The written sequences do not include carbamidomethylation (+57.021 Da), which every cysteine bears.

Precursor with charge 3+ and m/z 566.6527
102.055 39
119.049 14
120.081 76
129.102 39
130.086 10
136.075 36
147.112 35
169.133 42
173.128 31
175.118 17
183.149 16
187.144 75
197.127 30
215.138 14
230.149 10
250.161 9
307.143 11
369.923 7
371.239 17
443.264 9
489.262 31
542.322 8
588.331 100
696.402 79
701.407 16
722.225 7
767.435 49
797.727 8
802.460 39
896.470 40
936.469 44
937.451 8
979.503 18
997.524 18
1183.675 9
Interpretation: TIRPIDAETIVNS(fo)LK (high, 85%)
Chemical formula: C74H128N20O25 | Calculated monoisotopic mass: 1696.9360 Da | Precursor error: +0.2 ppm | Bond coverage: 9 of 14 | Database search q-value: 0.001 | Taxon: Dictyostelium discoideum | Order taken from the database: T1-I2, P4-D6, N12-L14
Peak identities:
* 147.112 = y1
* 489.262 = y4
* 588.331 = y5
* 701.407 = y6
* 802.460 = y7
* 215.138 = b2
* 371.239 = b3
* 696.402 = b6
* 767.435 = b7
* 896.470 = b8
* 997.524 = b9
* 129.102 = y1-H2O
* 130.086 = y1-NH3
* 197.127 = b2-H2O
* 979.503 = b9-H2O
* 187.144 = a2
* 102.055 = immonium E

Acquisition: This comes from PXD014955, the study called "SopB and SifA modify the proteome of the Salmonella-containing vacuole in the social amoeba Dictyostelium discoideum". Species in the dataset: Dictyostelium discoideum and Salmonella enterica subsp. enterica serovar Typhimurium str. 14028S. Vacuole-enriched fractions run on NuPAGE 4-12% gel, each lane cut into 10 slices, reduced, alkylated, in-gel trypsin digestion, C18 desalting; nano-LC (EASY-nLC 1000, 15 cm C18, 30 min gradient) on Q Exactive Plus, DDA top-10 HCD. Peptides were generated by digestion with trypsin. Fragmentation used: HCD.